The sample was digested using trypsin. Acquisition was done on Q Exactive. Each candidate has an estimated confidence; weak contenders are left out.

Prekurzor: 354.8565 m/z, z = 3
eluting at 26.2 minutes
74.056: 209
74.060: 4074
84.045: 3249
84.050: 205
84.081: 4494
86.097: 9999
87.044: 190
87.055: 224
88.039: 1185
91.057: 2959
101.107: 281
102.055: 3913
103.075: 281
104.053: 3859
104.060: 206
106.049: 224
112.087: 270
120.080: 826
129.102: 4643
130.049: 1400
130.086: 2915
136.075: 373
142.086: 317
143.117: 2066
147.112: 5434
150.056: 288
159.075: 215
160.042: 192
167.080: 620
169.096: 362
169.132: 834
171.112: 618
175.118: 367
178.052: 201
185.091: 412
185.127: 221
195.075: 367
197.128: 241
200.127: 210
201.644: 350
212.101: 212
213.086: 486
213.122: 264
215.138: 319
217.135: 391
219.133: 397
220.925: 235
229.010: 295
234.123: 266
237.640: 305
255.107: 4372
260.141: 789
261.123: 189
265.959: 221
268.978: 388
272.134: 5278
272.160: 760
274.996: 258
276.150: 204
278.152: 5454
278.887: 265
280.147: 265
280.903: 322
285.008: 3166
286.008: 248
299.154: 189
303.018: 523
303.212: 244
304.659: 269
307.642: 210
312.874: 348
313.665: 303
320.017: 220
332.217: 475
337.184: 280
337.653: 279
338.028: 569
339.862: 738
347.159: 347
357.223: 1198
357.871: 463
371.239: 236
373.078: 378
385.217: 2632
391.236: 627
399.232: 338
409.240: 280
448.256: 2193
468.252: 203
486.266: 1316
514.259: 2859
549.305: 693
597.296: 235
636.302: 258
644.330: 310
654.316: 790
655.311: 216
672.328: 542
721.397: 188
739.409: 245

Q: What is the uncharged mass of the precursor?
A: (m/z − 1.00728) × 3 = 1061.548 Da.

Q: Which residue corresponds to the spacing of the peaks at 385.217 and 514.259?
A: gap=129.042; residue=glutamate (E); residue mass=129.043

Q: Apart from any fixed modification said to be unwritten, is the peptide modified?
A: The answer is no.

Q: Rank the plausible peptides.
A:
#1 DRLETGIMK (almost certain)

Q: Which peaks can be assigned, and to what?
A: 74.060 = y1++, 84.045 = immonium E-H2O, 84.081 = immonium K-NH3, 86.097 = immonium L/I, 88.039 = a1, 101.107 = immonium K, 102.055 = immonium E, 104.053 = immonium M, 112.087 = immonium R-NH3, 129.102 = y1-H2O, 130.086 = y1-NH3, 143.117 = internal GI-CO, 147.112 = y1, 159.075 = internal TG, 171.112 = internal GI, 255.107 = b2-NH3, 260.141 = y2-H2O, 261.123 = y2-NH3, 272.134 = b2, 272.160 = internal TGI, 278.152 = y2, 299.154 = b5-H2O++, 357.223 = a3, 385.217 = b3, 391.236 = y3, 399.232 = internal RLE, 448.256 = y4, 486.266 = a4, 514.259 = b4, 549.305 = y5, 597.296 = b5-H2O, 644.330 = a6, 654.316 = b6-H2O, 672.328 = b6

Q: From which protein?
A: Cysteine desulfurase IscS (iscS, A0A0K2GIC1), residues 275 to 283.

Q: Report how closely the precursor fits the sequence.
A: The computed m/z is 354.8586; the error is therefore -5.9 ppm.